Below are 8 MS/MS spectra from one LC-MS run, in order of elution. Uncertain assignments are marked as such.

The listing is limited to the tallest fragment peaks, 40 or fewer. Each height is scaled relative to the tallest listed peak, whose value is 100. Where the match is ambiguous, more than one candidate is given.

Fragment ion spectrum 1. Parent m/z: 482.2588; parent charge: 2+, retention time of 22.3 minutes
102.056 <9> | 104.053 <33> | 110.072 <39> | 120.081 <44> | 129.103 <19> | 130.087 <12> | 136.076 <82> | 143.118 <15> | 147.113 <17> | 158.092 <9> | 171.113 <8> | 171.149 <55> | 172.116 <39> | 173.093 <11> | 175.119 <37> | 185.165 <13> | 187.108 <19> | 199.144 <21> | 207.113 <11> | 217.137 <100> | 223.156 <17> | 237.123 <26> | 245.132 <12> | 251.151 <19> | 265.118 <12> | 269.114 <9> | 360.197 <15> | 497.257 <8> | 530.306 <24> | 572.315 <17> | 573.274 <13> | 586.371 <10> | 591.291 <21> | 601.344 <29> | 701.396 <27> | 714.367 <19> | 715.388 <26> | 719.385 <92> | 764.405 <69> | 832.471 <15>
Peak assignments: 147.11 y1; 572.32 y5; 719.39 y6; 360.20 y6++; 832.47 y7; 245.13 b2; 129.10 y1-H2O; 130.09 y1-NH3; 217.14 a2; 104.05 imm(M); 120.08 imm(F)
Match: MIFGRPDK
Est. probability: 70%
Lower-ranked matches: nothing close

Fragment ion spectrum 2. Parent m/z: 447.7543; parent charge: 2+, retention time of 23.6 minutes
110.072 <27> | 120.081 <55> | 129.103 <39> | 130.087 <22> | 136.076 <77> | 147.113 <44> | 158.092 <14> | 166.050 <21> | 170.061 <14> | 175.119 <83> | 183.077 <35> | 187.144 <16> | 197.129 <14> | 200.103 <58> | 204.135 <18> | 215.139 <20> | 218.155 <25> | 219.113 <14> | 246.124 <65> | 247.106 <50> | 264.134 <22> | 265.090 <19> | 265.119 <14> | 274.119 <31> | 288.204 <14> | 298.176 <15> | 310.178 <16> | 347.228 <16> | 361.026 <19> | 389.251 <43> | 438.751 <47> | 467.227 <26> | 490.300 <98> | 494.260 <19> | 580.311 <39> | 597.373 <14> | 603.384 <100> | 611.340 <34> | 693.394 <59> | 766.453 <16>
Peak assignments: 175.12 y1; 288.20 y2; 389.25 y3; 490.30 y4; 603.38 y5; 766.45 y6; 158.09 y1-NH3; 274.12 b2-H2O; 264.13 a2; 438.75 precursor-H2O++; 136.08 imm(Y)
Match: QYLTTIR
Est. probability: 90%
Lower-ranked matches: nothing close

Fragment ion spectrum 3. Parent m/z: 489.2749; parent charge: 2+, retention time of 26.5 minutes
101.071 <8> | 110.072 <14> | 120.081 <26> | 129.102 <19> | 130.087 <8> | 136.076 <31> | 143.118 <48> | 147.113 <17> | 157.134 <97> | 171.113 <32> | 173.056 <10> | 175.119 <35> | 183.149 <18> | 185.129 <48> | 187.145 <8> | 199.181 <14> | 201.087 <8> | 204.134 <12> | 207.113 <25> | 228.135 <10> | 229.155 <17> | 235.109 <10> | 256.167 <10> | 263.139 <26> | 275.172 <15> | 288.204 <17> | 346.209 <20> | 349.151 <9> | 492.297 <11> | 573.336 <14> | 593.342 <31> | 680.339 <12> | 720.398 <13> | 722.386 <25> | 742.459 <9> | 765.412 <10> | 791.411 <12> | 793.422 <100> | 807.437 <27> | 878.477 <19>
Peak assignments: 147.11 y1; 204.13 y2; 275.17 y3; 346.21 y4; 573.34 y6; 720.40 y7; 807.44 y8; 878.48 y9; 171.11 b2; 129.10 y1-H2O; 130.09 y1-NH3; 143.12 a2; 256.17 internal IAA; 349.15 internal SFN; 120.08 imm(F)
Match: VASFNIAAGK
Est. probability: 99%
Lower-ranked matches: nothing close

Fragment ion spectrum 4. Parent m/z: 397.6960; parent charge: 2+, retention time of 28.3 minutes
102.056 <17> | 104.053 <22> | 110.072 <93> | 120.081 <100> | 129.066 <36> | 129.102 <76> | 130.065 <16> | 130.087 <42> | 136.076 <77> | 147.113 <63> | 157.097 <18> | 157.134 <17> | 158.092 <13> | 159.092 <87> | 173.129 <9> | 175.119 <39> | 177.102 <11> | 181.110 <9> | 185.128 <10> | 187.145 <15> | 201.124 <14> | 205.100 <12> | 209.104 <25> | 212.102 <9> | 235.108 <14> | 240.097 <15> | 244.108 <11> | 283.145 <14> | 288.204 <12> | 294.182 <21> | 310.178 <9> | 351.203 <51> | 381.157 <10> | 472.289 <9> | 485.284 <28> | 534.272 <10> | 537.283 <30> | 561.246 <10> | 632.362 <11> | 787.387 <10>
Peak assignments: 175.12 y1; 537.28 y5; 129.07 b2; 158.09 y1-NH3; 240.10 b3-H2O; 102.06 imm(E); 120.08 imm(F)
Match: AGEFGSAR
Est. probability: 50%
Lower-ranked matches: nothing close

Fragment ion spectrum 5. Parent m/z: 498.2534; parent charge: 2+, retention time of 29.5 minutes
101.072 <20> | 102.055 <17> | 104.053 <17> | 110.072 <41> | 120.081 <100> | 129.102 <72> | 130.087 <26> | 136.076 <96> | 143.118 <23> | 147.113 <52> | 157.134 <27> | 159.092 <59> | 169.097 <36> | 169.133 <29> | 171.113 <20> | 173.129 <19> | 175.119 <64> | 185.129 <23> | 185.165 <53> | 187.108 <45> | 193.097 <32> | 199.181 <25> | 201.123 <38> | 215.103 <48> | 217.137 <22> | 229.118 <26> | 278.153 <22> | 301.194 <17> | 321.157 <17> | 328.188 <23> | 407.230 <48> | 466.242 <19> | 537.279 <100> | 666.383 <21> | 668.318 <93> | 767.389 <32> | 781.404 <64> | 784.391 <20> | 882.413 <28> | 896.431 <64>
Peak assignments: 175.12 y1; 767.39 y6; 882.41 y7; 229.12 b2; 201.12 a2; 104.05 imm(M); 136.08 imm(Y)
Match: IDAMYNLR
Est. probability: 50%
Lower-ranked matches: nothing close

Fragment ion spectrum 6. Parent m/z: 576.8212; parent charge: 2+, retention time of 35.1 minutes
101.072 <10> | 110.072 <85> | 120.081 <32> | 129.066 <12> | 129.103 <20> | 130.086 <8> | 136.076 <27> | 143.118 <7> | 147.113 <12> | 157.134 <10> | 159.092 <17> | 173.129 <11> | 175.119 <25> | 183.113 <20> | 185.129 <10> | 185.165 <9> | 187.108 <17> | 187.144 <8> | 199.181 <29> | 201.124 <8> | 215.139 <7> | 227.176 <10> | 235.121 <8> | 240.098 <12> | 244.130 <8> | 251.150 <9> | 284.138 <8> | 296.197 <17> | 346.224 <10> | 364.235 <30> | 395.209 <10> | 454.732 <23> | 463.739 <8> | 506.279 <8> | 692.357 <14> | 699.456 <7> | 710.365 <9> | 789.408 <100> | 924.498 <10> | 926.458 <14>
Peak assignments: 175.12 y1; 506.28 y4; 692.36 y5; 789.41 y6; 395.21 y6++; 463.74 y7++; 227.18 b2; 364.24 b3; 454.73 y7-H2O++; 346.22 b3-H2O; 199.18 a2; 173.13 internal LS-CO; 183.11 internal LS-H2O; 201.12 internal LS; 235.12 internal HP; 251.15 internal LH; 284.14 internal PW; 110.07 imm(H); 159.09 imm(W)
Match: ILHPWLSMR
Est. probability: 85%
Lower-ranked matches: nothing close

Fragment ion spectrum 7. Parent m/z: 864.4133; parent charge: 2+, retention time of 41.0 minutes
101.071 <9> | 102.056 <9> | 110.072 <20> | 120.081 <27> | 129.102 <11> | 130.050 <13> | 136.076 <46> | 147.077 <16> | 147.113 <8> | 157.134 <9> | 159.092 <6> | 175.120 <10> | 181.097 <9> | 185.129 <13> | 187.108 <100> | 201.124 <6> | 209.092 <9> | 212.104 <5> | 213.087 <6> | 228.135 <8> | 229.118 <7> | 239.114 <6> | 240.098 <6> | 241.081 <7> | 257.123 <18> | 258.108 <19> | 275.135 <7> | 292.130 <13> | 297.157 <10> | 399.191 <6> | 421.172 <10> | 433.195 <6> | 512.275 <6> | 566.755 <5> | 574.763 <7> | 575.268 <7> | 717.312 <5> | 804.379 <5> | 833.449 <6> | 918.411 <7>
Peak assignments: no assignments
Match: unknown

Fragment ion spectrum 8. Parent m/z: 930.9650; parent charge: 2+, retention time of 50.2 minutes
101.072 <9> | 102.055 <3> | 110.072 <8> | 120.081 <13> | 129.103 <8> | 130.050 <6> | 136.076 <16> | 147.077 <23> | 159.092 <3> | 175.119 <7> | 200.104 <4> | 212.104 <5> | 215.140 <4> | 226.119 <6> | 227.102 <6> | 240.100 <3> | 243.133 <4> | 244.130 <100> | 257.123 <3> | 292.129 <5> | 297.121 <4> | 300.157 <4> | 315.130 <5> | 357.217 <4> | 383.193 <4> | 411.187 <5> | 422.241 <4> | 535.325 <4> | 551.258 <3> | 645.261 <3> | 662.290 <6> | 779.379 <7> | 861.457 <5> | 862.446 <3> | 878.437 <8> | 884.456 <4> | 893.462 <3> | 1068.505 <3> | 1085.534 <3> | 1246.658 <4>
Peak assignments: no assignments
Match: no peptide assigned

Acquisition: Proteins were subjected to digestion with trypsin. These spectra were measured on Q Exactive.